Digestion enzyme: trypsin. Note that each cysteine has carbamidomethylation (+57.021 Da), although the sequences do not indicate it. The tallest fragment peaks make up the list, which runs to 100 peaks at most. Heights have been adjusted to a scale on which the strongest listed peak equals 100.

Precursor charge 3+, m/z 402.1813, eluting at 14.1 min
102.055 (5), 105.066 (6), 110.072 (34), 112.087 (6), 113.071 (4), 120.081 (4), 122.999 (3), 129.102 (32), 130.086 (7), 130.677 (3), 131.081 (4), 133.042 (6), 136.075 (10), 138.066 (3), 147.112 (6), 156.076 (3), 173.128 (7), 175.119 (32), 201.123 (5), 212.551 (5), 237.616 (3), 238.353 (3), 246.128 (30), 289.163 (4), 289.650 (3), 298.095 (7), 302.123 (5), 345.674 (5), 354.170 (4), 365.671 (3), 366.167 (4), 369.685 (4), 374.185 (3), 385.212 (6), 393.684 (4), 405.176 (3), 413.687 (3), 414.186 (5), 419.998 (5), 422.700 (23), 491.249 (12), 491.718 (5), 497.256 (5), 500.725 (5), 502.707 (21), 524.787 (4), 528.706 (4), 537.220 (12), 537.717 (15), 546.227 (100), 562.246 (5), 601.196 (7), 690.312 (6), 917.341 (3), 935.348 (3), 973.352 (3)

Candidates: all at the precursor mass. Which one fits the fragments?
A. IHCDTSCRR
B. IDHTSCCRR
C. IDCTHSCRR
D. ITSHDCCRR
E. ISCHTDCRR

The answer is ISCHTDCRR, option E.

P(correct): 99%
Fragment ions:
  110.072 imm. H
  112.087 imm. R-NH3
  133.042 imm. C(cam)
  173.128 a2
  175.119 y1
  201.123 b2
  237.616 y3-NH3^2
  246.128 y3^2
  298.095 int. CH
  354.170 y5^2
  413.687 y6-H2O^2
  414.186 y6-NH3^2
  422.700 y6^2
  491.249 y3
  502.707 y7^2
  537.220 y8-H2O^2
  537.717 y8-NH3^2
  546.227 y8^2